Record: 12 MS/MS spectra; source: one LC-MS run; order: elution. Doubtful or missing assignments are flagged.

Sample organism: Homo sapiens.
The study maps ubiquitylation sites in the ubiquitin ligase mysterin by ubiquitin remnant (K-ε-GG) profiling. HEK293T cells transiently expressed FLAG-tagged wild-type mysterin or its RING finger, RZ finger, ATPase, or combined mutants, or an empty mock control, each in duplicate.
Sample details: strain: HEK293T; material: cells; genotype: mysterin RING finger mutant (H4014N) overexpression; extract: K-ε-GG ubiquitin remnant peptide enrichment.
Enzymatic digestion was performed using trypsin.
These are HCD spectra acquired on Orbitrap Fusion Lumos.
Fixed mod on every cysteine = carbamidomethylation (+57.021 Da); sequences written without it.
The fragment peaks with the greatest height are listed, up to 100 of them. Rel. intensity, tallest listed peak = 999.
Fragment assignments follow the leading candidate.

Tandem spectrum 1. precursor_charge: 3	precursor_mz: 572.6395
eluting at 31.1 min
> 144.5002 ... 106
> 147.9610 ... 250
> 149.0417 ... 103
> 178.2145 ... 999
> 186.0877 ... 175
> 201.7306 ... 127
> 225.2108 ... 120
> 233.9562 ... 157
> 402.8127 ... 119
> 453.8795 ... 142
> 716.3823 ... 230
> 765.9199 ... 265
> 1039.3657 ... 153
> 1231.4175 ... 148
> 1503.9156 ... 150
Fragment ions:
m/z 186.0877: b2
m/z 716.3823: y11^2
m/z 765.9199: y12^2
Top hit: GQVK(gg)EEGINKSEKR
Probability correct: 0.25
Also possible: GQVKEEGINKSEK(gg)R, probability 0.20; GQVKEEGINK(gg)SEKR, probability 0.15

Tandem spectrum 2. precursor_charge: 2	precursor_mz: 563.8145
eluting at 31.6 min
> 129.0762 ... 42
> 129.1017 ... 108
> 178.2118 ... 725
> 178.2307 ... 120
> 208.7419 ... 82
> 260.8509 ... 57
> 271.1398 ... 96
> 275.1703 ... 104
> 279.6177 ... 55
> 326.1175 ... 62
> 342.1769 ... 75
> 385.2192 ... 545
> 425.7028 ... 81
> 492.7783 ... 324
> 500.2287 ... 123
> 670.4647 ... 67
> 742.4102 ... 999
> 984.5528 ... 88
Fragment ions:
m/z 129.1017: y1-18
m/z 275.1703: y2
m/z 385.2192: b3
m/z 492.7783: y7^2
m/z 742.4102: y6
m/z 984.5528: y7
Top hit: AAK(gg)PEQIQK
Probability correct: 0.90
Precursor error: +0.2 ppm
Matched intensity: 58%

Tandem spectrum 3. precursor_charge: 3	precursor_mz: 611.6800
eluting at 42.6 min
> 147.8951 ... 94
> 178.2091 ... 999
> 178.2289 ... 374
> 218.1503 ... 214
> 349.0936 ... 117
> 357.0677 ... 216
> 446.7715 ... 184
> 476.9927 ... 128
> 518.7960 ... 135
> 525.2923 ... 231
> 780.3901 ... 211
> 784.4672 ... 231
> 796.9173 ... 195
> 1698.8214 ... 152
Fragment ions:
m/z 218.1503: y2
m/z 525.2923: b8^2
m/z 784.4672: y8
Top hit: K(gg)IVKEAHEPLAVADAK
Probability correct: 0.45
Also possible: KIVK(gg)EAHEPLAVADAK, probability 0.15

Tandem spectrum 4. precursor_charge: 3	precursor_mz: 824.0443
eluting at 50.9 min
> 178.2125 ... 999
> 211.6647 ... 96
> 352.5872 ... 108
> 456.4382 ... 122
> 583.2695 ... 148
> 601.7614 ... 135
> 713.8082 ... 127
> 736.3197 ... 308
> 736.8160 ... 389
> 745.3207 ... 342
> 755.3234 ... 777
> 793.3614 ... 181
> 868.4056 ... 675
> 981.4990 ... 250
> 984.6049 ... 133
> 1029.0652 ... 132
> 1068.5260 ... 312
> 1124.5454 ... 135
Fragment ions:
m/z 583.2695: y5
m/z 601.7614: b10^2
m/z 736.3197: b13-18^2
m/z 736.8160: b13-17^2
m/z 745.3207: b13^2
m/z 755.3234: y7
m/z 793.3614: y15^2
m/z 868.4056: y8
m/z 981.4990: y9
m/z 1068.5260: y10
Top hit: TSK(gg)THTDTESEASILGDSGEYK
Probability correct: 0.90
Precursor error: -1.3 ppm
Matched intensity: 65%

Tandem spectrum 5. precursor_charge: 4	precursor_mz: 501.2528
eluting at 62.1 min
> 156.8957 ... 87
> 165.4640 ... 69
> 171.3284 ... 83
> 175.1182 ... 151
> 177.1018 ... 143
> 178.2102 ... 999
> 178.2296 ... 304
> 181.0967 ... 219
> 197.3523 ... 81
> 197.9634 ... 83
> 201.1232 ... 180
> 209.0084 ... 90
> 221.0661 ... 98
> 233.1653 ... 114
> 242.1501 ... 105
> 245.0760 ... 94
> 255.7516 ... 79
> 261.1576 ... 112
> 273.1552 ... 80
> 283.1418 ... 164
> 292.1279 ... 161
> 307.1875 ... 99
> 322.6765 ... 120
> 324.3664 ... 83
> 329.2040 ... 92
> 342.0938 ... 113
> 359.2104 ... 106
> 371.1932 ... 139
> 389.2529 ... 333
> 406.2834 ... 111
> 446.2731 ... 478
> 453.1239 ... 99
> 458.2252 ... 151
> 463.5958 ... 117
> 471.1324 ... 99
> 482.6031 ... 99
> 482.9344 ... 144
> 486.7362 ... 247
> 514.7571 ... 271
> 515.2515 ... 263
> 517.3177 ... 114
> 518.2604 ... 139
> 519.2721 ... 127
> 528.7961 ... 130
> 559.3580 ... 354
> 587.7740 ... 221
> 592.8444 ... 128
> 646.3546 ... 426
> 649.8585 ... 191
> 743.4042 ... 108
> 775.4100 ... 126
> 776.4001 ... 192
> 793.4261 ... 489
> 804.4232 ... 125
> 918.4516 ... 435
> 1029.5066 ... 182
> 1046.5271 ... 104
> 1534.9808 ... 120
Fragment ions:
m/z 371.1932: int LQE
m/z 389.2529: b3
m/z 446.2731: y3
m/z 514.7571: y8-18^2
m/z 515.2515: y8-17^2
m/z 517.3177: b4
m/z 518.2604: int FLQE
m/z 559.3580: y4
m/z 646.3546: b5
m/z 775.4100: b6-18
m/z 776.4001: b6-17
m/z 793.4261: b6
m/z 918.4516: y7
m/z 1046.5271: y8
Top hit: KFLQEFYQDDELGK(gg)K
Probability correct: 0.85
Also possible: KFLQEFYQDDELGKK(gg), probability 0.10
Precursor error: -1.1 ppm
Matched intensity: 37%

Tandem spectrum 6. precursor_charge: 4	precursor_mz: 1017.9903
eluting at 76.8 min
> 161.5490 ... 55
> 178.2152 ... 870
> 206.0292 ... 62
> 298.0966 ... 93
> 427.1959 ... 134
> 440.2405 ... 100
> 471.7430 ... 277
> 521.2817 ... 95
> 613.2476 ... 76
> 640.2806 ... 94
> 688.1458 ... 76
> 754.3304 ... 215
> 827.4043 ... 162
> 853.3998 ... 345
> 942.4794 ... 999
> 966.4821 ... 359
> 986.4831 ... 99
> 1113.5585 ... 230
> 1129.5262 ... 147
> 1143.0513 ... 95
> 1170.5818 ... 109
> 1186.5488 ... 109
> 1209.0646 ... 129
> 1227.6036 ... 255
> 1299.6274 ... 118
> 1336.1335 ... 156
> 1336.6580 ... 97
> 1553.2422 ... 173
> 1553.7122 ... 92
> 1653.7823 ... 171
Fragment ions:
m/z 298.0966: b2
m/z 427.1959: b8^2
m/z 440.2405: y3
m/z 471.7430: y7^2
m/z 521.2817: y8^2
m/z 613.2476: int PEAEGE
m/z 640.2806: b6
m/z 754.3304: b7
m/z 827.4043: y14^2
m/z 853.3998: b8
m/z 942.4794: y7
m/z 966.4821: b9
m/z 1113.5585: b10
m/z 1129.5262: y20^2
m/z 1170.5818: b11
m/z 1227.6036: y10
m/z 1653.7823: y14
Top hit: HCLSAANVIFGQTGK(gg)ISATEDTPEAEGEVPELYHQR
Probability correct: 0.90
Precursor error: +0.9 ppm
Matched intensity: 64%

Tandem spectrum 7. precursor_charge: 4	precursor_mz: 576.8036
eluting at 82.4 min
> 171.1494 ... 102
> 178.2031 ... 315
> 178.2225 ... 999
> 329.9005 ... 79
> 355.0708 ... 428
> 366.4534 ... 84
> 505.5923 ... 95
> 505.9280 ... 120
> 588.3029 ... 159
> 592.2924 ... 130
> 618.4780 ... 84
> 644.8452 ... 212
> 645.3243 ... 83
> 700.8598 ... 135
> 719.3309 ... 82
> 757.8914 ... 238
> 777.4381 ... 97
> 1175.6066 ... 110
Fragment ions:
m/z 171.1494: a2
m/z 505.5923: y13^3
m/z 505.9280: y13^3 13C
m/z 588.3029: y10^2
m/z 592.2924: int K(gg)YW
m/z 644.8452: y11^2
m/z 700.8598: y12-17^2
m/z 757.8914: y13^2
m/z 777.4381: y6
m/z 1175.6066: y10
Top hit: VVK(gg)YWPEISSSHGFLVWR
Probability correct: 0.60

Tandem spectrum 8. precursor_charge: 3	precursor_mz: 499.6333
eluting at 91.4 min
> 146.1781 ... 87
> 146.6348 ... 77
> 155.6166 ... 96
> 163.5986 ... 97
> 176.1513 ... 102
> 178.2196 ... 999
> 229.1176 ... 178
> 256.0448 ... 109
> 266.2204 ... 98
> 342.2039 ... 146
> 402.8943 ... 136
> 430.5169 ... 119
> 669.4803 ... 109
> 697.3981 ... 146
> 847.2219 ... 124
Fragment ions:
m/z 229.1176: b2
m/z 342.2039: b3
m/z 697.3981: y6
Top hit: IDLIVFVVNLHSK
Probability correct: 0.90
Precursor error: +1.2 ppm
Matched intensity: 18%

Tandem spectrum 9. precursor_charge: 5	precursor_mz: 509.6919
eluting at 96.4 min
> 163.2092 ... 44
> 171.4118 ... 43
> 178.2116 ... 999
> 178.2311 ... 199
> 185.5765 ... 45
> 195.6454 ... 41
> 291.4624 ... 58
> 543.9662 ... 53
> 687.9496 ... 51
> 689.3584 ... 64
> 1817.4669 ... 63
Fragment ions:
m/z 689.3584: y11^2
Top hit: LIPFLEK(gg)LVELNEDVRPHIR
Probability correct: 0.60

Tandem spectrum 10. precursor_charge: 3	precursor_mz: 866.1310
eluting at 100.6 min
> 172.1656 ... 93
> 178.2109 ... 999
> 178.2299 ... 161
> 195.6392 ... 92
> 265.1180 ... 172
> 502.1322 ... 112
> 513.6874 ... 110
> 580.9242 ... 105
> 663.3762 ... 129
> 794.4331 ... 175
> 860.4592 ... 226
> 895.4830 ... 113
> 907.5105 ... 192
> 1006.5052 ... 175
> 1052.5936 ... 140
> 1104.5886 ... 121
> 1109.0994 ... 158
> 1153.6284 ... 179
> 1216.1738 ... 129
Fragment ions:
m/z 265.1180: a2
m/z 663.3762: y6
m/z 794.4331: y7
m/z 860.4592: precursor-17^3
m/z 907.5105: y8
m/z 1052.5936: y17^2
m/z 1109.0994: y18^2
Top hit: EYSLEEVKELLNK(gg)LMLMSGKK
Probability correct: 0.55
Also possible: EYSLEEVK(gg)ELLNKLMLMSGKK, probability 0.35

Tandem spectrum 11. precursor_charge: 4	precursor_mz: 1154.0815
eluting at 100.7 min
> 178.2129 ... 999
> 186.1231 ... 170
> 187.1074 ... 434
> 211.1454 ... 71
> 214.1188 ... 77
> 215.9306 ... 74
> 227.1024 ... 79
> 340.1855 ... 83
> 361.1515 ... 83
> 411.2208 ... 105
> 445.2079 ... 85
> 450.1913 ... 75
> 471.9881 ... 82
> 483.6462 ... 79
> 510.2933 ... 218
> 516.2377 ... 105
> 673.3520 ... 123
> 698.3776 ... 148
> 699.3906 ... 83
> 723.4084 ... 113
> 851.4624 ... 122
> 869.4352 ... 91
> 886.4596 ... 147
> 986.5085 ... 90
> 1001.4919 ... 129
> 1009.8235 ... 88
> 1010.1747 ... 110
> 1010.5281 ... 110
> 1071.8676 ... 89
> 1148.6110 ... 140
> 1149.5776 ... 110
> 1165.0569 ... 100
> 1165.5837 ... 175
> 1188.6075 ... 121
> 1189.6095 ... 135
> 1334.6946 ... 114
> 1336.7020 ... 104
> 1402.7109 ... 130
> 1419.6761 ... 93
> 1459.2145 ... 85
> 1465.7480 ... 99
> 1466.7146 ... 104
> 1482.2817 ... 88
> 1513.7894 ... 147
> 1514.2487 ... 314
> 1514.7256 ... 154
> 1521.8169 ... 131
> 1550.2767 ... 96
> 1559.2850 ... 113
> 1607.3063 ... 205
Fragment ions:
m/z 186.1231: a2
m/z 187.1074: y2
m/z 214.1188: b2
m/z 340.1855: int PEI
m/z 411.2208: int PEIA
m/z 445.2079: int PAFE
m/z 510.2933: int PEIAV
m/z 673.3520: int PEIAVY
m/z 723.4084: b7
m/z 851.4624: y8
m/z 869.4352: b8-17
m/z 886.4596: b8
m/z 1149.5776: precursor-18^4
m/z 1334.6946: y12
m/z 1465.7480: y13
Top hit: NVPEIAVYPAFEAPPQYVLPTYEM(ox)AVK(gg)MPEKEPPPPYLPA
Probability correct: 0.40
Also possible: NVPEIAVYPAFEAPPQYVLPTYEMAVK(gg)M(ox)PEKEPPPPYLPA, probability 0.10

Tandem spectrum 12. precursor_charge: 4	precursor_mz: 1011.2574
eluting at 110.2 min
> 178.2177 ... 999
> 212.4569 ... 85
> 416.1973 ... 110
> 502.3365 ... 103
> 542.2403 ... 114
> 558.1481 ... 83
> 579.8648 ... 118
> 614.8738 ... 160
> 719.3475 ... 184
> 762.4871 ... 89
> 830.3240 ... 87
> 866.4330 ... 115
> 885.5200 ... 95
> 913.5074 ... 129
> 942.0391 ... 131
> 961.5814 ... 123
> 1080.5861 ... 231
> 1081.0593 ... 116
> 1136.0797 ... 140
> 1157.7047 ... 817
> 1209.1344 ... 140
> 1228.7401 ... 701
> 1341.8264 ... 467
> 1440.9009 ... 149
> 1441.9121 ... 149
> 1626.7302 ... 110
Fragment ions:
m/z 416.1973: b3
m/z 502.3365: y3
m/z 614.8738: y10^2
m/z 719.3475: b6
m/z 762.4871: y5
m/z 866.4330: b7
m/z 913.5074: y16^2
m/z 942.0391: y17^2
m/z 961.5814: y7
m/z 1157.7047: y9
m/z 1228.7401: y10
m/z 1341.8264: y11
m/z 1440.9009: y12
m/z 1441.9121: y12 13C
m/z 1626.7302: b15
Top hit: WTQGFVFSESEGSALEQFEGGPCAVIAPVQAFLLK(gg)K
Probability correct: 0.90
Precursor error: +0.6 ppm
Matched intensity: 62%